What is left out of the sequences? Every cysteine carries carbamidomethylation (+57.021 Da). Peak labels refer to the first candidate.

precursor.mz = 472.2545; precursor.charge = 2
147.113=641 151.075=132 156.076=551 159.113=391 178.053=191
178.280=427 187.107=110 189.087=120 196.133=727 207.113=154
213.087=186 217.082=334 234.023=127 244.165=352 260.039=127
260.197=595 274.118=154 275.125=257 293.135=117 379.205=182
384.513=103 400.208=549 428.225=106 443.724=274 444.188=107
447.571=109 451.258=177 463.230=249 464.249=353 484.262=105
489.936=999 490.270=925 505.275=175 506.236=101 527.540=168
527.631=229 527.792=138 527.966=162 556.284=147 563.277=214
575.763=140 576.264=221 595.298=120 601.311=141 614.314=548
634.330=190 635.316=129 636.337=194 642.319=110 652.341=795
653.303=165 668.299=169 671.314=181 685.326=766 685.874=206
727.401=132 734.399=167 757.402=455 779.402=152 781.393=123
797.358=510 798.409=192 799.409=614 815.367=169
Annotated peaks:
- 147.11: y1
- 159.11: a2
- 187.11: b2
- 379.21: y7^2
- 464.25: y4
- 601.31: y5
- 757.40: y7
Best candidate: SVGVHSVMK
Reliability: 0.90
Elemental formula: C40H70N12O12S
Theoretical neutral mass: 942.4957 Da
Precursor mass error: -1.3 ppm
Intensity explained: 13%

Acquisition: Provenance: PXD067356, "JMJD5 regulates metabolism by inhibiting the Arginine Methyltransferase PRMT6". Species in the dataset: Homo sapiens and Mus musculus. Cleavage enzyme: trypsin. These are HCD spectra acquired on Orbitrap Fusion Lumos.